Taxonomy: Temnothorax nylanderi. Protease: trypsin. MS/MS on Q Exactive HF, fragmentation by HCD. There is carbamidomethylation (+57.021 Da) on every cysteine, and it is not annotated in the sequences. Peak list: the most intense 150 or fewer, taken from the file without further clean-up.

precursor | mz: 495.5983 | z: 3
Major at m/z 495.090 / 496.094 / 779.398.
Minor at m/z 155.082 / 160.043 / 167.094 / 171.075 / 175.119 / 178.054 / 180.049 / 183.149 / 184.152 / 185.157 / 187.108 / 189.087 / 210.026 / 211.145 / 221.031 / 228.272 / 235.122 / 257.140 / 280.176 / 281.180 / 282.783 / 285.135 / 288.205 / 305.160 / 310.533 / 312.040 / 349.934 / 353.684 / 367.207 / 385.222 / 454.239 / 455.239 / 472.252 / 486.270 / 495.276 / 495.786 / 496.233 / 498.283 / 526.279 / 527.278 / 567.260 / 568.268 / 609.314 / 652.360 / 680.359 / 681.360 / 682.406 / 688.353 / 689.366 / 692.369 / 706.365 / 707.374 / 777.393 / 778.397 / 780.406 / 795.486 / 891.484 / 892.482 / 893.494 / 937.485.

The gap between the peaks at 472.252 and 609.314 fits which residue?
Observed 137.062, residue mass 137.059, matched to histidine (H).

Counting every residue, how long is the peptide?
14 residues.

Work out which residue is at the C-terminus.
K (lysine).

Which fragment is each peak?
706.37 -> y6, 680.36 -> b7, 526.28 -> b5, 285.14 -> b2, 527.28 -> b5 isotope, 257.14 -> a2, 353.68 -> y6++, 455.24 -> b4, 609.31 -> y5, 305.16 -> y5++, 681.36 -> b7 isotope, 472.25 -> y4, 454.24 -> y4-H2O, 707.37 -> y6 isotope, 688.35 -> y6-H2O, 385.22 -> y3, 652.36 -> a7, 367.21 -> y3-H2O, 498.28 -> a5

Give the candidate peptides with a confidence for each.
* HFGLAPGVPHSHTK - high, 99%

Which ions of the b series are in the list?
b2, b4, b5 and b7.

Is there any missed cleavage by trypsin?
No missed sites.